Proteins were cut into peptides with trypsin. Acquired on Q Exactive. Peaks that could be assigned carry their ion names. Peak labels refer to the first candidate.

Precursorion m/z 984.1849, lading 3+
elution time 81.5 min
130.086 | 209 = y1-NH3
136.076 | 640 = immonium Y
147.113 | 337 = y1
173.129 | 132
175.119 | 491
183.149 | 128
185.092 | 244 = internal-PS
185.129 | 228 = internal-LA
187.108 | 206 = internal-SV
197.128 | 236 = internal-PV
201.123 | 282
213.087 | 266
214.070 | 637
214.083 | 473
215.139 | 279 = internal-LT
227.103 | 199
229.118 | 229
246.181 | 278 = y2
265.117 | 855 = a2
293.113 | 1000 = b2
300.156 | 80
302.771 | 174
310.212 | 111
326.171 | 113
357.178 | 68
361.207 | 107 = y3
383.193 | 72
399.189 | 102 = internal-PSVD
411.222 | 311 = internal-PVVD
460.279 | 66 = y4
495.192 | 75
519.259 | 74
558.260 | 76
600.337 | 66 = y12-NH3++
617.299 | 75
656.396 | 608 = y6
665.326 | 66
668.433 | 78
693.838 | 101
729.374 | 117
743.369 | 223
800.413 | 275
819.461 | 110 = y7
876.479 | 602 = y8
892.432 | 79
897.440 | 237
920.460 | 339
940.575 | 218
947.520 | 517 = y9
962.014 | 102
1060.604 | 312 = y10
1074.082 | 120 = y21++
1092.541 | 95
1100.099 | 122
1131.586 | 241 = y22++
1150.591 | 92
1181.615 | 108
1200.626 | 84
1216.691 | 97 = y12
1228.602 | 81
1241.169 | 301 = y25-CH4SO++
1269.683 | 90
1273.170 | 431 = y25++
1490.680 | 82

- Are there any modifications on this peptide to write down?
  Yes, report oxidation on M14.

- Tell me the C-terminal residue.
  K (lysine).

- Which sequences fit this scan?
  EYIPSVDAGVRDAM(ox)LTGVLAGYPVVDVK
Estimated probability: 99%
Alternatives: none close

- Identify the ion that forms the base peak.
  mz=293.113; ion=b2; description=the first 2 residues (EY), charge 1+

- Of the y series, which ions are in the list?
  y1, y2, y3, y4, y6, y7, y8, y9, y10, y12, y21, y22 and y25.